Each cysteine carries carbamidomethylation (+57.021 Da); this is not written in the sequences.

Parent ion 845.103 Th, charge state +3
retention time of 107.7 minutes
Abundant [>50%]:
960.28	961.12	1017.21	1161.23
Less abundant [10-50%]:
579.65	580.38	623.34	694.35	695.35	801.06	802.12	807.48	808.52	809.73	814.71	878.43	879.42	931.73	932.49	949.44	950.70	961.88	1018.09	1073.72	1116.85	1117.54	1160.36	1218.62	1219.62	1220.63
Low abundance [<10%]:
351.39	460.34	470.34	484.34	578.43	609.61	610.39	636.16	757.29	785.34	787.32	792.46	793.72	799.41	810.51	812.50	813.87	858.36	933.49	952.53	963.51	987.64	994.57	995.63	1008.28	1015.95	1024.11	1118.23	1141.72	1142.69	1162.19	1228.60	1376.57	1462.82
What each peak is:
- 351.39: y2
- 579.65: y10 2+
- 636.16: y11 2+
- 757.29: y13 2+
- 801.06: y14 2+
- 931.73: y16 2+
- 960.28: y17 2+
- 1017.21: y18 2+
- 1073.72: y19 2+
- 1116.85: y20 2+
- 1160.36: y21 2+
- 807.48: y22 3+
- 1141.72: y10-NH3
- 484.34: b5-NH3
- 858.36: y15 2+ or y7-H2O
Proposed peptide: NVSSILGFDSNQLPANAPIEDR(+10)R(+10)
Estimated probability: 0.99
PTMs: a heavy SILAC label on R22 and a heavy SILAC label on R23 | Formula: C95[13C]12H173N25[15N]8O37 | Backbone bonds with an ion: 12 of 22 | Protein match: [Pyruvate dehydrogenase [acetyl-transferring]]-phosphatase 1, mitochondrial (PDP1, Q9P0J1) | Species: Homo sapiens | Residues the ladder does not order: F8-D9, N11-Q12, P14-D21

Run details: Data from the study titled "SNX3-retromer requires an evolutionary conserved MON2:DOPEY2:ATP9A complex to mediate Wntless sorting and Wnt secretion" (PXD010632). The biological source of the sample is Homo sapiens. Recorded for this sample: strain: RPE-1; material: cell lysate; extract: GFP nanotrap immunoprecipitation; silac channels: GFP (light), GFP-SNX3 (medium), GFP-SNX12 (heavy). The proteins had been digested by trypsin. Acquisition details: instrument LTQ Orbitrap Velos, fragmentation CID. Fragments were measured at unit resolution, so match them within 0.5 m/z.